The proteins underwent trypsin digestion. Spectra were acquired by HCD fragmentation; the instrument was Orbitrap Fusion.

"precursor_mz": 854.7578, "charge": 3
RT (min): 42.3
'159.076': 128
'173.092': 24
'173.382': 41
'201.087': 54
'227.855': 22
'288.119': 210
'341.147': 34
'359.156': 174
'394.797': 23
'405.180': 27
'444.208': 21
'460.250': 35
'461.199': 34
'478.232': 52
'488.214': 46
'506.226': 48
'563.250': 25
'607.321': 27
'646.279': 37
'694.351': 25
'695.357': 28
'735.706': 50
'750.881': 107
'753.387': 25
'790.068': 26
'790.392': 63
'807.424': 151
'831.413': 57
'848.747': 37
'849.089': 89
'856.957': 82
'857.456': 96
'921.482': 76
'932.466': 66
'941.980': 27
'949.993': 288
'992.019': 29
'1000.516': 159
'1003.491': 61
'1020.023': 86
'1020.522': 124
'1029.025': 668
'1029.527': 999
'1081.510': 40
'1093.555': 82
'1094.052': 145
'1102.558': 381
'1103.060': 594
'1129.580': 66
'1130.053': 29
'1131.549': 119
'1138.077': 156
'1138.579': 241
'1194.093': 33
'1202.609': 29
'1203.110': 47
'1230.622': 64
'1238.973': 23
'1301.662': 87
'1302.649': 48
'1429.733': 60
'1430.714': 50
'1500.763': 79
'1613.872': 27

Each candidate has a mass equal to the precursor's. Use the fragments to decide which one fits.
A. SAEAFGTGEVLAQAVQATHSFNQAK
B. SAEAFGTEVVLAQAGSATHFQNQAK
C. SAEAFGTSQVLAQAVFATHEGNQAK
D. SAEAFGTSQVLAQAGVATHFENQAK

Candidate A, SAEAFGTGEVLAQAVQATHSFNQAK. Matches among the b and y ions: 26 for A, 14 for B, 13 for C and 12 for D.

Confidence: 0.99
Labelled peaks:
159.076,b2
173.092,internal AT
201.087,internal AE
288.119,b3
341.147,b4-H2O
359.156,b4
405.180,internal EAFG
460.250,y4
478.232,a5
488.214,b5-H2O
506.226,b5
563.250,b6
607.321,y5
646.279,b7-H2O
694.351,y6
750.881,y14++
807.424,y15++
831.413,y7
848.747,parent-H2O+++
849.089,parent-NH3+++
856.957,y16++
857.456,y16++ isotope
921.482,y17++
932.466,y8
949.993,y18++
1000.516,y19++
1003.491,y9
1020.023,y20-H2O++
1020.522,y20-NH3++
1029.025,y20++
1029.527,y20++ isotope
1093.555,y21-H2O++
1094.052,y21-NH3++
1102.558,y21++
1103.060,y21++ isotope
1129.580,y22-NH3++
1131.549,y10
1138.077,y22++
1138.579,y22++ isotope
1194.093,y23-NH3++
1202.609,y23++
1203.110,y23++ isotope
1230.622,y11
1301.662,y12
1429.733,y13
1500.763,y14